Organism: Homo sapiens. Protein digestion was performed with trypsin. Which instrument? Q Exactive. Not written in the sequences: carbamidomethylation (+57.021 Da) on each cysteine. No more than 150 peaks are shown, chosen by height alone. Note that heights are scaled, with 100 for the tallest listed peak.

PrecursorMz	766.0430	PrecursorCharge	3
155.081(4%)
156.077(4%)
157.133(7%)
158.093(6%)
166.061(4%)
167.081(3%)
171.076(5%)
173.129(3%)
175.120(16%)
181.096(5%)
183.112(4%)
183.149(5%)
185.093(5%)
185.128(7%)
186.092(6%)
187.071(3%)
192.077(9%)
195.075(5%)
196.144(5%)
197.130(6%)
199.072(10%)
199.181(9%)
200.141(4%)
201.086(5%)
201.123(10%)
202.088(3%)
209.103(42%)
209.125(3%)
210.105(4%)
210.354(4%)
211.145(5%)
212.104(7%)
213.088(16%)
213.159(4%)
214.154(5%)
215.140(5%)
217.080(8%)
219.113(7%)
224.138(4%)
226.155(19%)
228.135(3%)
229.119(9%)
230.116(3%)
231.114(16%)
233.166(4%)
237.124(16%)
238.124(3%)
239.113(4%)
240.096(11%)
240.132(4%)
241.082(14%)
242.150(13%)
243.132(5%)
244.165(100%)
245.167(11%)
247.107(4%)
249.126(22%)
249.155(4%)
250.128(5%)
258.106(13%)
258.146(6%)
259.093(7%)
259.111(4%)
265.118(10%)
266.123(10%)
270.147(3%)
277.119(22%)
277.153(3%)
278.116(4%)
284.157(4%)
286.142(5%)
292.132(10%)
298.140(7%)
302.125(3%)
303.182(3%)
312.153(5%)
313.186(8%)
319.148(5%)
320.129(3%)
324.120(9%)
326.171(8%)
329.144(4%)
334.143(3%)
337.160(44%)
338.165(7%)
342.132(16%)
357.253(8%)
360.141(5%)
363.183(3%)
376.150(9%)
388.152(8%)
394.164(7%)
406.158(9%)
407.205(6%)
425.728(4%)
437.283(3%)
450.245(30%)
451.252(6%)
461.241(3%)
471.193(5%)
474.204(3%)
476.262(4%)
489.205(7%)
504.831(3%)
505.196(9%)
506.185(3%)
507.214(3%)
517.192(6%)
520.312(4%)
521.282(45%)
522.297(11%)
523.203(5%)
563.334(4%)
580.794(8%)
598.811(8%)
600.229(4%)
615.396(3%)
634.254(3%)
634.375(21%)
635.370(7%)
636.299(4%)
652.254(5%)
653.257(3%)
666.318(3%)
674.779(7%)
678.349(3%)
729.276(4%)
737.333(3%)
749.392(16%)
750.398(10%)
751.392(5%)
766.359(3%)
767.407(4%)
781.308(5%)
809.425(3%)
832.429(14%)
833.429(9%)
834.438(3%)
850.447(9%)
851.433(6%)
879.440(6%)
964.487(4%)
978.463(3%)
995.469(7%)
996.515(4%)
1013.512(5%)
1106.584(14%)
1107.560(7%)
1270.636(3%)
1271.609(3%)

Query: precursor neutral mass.
The neutral mass is 2295.107 Da, from (m/z − 1.00728) × 3.

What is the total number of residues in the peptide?
It has 19 residues.

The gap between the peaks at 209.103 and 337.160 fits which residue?
Gap of 128.057 observed, consistent with residue mass 128.059 for glutamine (Q).

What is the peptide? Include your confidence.
* AHQLAIDTYQEFEETYIPK - high

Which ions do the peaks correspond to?
244.17 y(2) +PK | 357.25 y(3) +I | 520.31 y(4) +Y | 879.44 y(7) +EET | 209.10 b(2) +AH | 337.16 b(3) +Q | 450.25 b(4) +L | 521.28 b(5) +A | 634.38 b(6) +I | 749.39 b(7) +D | 850.45 b(8) +T | 425.73 b(8)++ | 1013.51 b(9) +Y | 226.16 y(2)-H2O | 319.15 b(3)-H2O | 320.13 b(3)-NH3 | 832.43 b(8)-H2O | 313.19 int. QLA | 342.13 int. EET-H2O | 360.14 int. EET | 388.15 int. EFE-H2O | 406.16 int. EFE | 523.20 int. EETY | 210.11 b(2) 13C | 245.17 y(2) 13C | 338.17 b(3) 13C | 451.25 b(4) 13C | 750.40 b(7) 13C | 833.43 b(8)-H2O 13C | 834.44 b(8)-H2O 13C2